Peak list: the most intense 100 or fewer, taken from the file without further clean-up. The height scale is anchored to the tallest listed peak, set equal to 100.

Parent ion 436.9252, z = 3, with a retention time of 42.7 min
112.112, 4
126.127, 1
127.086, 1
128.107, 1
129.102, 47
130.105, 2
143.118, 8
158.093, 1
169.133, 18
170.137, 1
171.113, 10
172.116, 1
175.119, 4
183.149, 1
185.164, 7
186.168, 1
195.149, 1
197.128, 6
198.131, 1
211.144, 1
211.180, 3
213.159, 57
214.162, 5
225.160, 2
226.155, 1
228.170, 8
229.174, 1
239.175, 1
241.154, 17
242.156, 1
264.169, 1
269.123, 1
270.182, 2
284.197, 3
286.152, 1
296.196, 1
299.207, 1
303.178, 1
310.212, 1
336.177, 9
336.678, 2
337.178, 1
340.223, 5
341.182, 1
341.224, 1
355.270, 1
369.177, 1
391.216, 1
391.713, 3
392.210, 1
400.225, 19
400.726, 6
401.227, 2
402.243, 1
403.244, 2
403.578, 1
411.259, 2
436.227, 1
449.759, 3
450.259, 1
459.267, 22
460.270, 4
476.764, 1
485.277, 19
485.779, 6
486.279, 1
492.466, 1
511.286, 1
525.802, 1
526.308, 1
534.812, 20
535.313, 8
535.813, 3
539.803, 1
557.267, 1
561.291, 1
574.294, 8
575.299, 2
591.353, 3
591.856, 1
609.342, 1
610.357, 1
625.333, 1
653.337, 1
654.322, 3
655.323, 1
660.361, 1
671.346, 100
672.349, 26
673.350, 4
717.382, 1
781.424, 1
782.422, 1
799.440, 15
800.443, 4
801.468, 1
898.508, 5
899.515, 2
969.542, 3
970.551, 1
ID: [Delta:H(2)C(2)]-TLVAVKPDGVQR (good, 85%)
PTMs: an acetaldehyde adduct on the N-terminus | Calculated monoisotopic mass: 1307.7561 Da | Mass error: -1.8 ppm | Share of listed intensity explained: 80% | Precursor neutral mass: 1307.754 Da | Order not shown by the fragments: none
Annotation: internal VA-CO (143.118), y1-NH3 (158.093), internal VA (171.113), internal VA M+1 (172.116), y1 (175.119), a2 (213.159), a2 M+1 (214.162), internal KP (226.155), internal VK (228.170), internal VK M+1 (229.174), b2 (241.154), b2 M+1 (242.156), internal VAV (270.182), internal LVA (284.197), y2-NH3 (286.152), internal AVK (299.207), y2 (303.178), y6++ (336.177), y6++ M+1 (336.678), y6++ M+2 (337.178), b3 (340.223), internal KPD (341.182), b3 M+1 (341.224), internal PDGV (369.177), y7-H2O++ (391.216), y7-NH3++ (391.713), y7-NH3++ M+1 (392.210), y7++ (400.225), y7++ M+1 (400.726), y7++ M+2 (401.227), y3 (402.243), b4 (411.259), y8++ (449.759), y8++ M+1 (450.259), y4 (459.267), y4 M+1 (460.270), y9-NH3++ (476.764), y9++ (485.277), y9++ M+1 (485.779), y9++ M+2 (486.279), y10-H2O++ (525.802), y10++ (534.812), y10++ M+1 (535.313), y10++ M+2 (535.813), y5-NH3 (557.267), y5 (574.294), y5 M+1 (575.299), y11++ (591.353), y11++ M+1 (591.856), y6-H2O (653.337), y6-NH3 (654.322), y6-NH3 M+1 (655.323), y6 (671.346), y6 M+1 (672.349), y6 M+2 (673.350), y7-H2O (781.424), y7-H2O M+1 (782.422), y7 (799.440), y7 M+1 (800.443), y8 (898.508), y8 M+1 (899.515), y9 (969.542), y9 M+1 (970.551)

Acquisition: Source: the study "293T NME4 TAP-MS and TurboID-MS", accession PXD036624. Species of origin: Homo sapiens. Recorded for this sample: strain: HEK293T; material: cells; treatment: bait: NME4. Protease used: trypsin. Fragmentation by HCD; spectra measured on Q Exactive HF.